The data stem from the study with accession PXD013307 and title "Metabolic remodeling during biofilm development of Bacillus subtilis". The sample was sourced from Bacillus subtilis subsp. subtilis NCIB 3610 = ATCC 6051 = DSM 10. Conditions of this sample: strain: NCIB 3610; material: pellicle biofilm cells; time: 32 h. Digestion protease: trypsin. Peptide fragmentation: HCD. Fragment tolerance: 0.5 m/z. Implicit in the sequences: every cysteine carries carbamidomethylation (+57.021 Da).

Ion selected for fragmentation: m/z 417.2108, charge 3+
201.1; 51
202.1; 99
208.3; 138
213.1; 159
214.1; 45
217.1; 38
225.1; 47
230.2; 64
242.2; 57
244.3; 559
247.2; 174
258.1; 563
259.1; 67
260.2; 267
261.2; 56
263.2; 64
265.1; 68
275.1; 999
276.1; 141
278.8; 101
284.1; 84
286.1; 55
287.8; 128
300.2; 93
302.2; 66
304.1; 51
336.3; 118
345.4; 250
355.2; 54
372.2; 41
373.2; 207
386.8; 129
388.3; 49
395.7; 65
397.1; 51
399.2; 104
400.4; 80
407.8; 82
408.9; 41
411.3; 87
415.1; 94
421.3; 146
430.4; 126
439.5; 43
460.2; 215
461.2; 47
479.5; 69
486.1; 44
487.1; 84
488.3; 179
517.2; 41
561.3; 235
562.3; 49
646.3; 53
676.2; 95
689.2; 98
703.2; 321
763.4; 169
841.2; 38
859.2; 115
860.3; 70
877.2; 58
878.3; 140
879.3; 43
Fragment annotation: 260.2 y2, 373.2 y3, 460.2 y4, 561.3 y5, 676.2 y6, 763.4 y7, 878.3 y8, 488.3 y9^2, 275.1 b2, 372.2 b3, 487.1 b4, 244.3 b4^2, 287.8 b5^2, 689.2 b6, 345.4 b6^2, 395.7 b7^2, 877.2 b8, 242.2 y2-18, 278.8 b5-18^2, 336.3 b6-18^2, 386.8 b7-18^2, 430.4 b8-18^2, 247.2 a2, 411.3 precursor-18^3, 461.2 y4 iso1, 562.3 y5 iso1, 879.3 y8 iso1
Peptide call: HHPDSDTSLLK - confident, 99%
Modifications: none; Theoretical neutral mass: 1248.6099 Da; Matched intensity: 58%; Cleavages seen: 8 of 10; Protein match: ATP-dependent dethiobiotin synthetase BioD (bioD, P53558); Taxon: Bacillus subtilis; Neutral mass: 1248.611 Da